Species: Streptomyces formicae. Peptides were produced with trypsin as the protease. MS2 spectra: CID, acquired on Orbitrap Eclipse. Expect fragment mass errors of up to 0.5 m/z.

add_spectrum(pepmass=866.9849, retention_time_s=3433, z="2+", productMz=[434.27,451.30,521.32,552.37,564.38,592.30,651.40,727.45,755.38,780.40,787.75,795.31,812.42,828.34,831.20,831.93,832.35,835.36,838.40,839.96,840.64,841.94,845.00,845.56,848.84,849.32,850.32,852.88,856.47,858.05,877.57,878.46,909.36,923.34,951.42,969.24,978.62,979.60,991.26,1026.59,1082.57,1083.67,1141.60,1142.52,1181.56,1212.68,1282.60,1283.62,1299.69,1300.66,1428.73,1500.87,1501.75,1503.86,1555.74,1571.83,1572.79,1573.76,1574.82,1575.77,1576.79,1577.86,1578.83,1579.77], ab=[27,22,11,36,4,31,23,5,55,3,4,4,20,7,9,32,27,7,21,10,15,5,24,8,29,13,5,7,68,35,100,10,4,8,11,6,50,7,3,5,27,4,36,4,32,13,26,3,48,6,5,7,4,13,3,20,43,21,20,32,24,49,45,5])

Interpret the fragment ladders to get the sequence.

A neutral mass of 1731.955 Da follows from the precursor at m/z 866.9849 with charge 2+.

Starting from water plus a proton (19.018), the y series reads from the C-terminus:
y1 451.30: +432.28 = K(+304.21)
y2 552.37: +101.07 = T
y3 651.40: +99.03 = V
y4 780.40: +129.00 = E
y5 877.57: +97.17 = P
y6 978.62: +101.05 = T
y7 1141.60: +162.98 = Y
y8 1212.68: +71.08 = A
y9 1299.69: +87.01 = S
What is left from the last y ion to MH+: 433.27 = E with the terminal +304.21

b series (read from the N-terminus; start 1.007, a proton):
b1 434.27: +433.26 = E with the terminal +304.21
b2 521.32: +87.05 = S
b3 592.30: +70.98 = A
b4 755.38: +163.08 = Y
b5 856.47: +101.09 = T
b7 1082.57: +226.10 = a gap consistent with E + P, or L/I + L/I
b8 1181.56: +98.99 = V
b9 1282.60: +101.04 = T
From the final b ion to the full peptide (MH+, water subtracted): 432.35 = K(+304.21)

The sequence assigned to this spectrum is [+304.2071]-ESAYTPEVTK[+304.2071], and its computed mass is 1731.954 Da.

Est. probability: 99%
Identified fragments: b1 434.27 | y1 451.30 | b2 521.32 | y2 552.37 | a3 564.38 | b3 592.30 | y3 651.40 | a4 727.45 | b4 755.38 | y4 780.40 | a5 828.34 | b5-H2O 838.40 | b5 856.47 | prec-H2O²⁺ 858.05 | y5 877.57 | y5 isotope 878.46 | y6 978.62 | y6 isotope 979.60 | b7 1082.57 | b7 isotope 1083.67 | y7 1141.60 | y7 isotope 1142.52 | b8 1181.56 | y8 1212.68 | b9 1282.60 | b9 isotope 1283.62 | y9 1299.69 | y9 isotope 1300.66